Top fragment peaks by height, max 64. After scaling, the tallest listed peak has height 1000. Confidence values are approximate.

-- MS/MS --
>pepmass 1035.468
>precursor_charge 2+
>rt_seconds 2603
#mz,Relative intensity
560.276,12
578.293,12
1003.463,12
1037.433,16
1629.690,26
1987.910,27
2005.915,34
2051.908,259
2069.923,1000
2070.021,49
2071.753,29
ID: EPTIHPFPDTM(ox)SPEC(cam)PAK (60%)
Annotation:
ion	m/z
prec	2069.923
y14	1629.690
b5-H2O	560.276
b5	578.293
prec-CH4SO++	1003.463

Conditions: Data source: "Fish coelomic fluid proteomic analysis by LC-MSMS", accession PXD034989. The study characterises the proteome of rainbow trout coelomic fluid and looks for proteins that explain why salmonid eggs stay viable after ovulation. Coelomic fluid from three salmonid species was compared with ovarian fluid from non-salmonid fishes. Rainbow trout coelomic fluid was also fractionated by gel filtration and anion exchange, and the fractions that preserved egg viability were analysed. Digestion: trypsin. What were the spectra measured on? timsTOF Pro.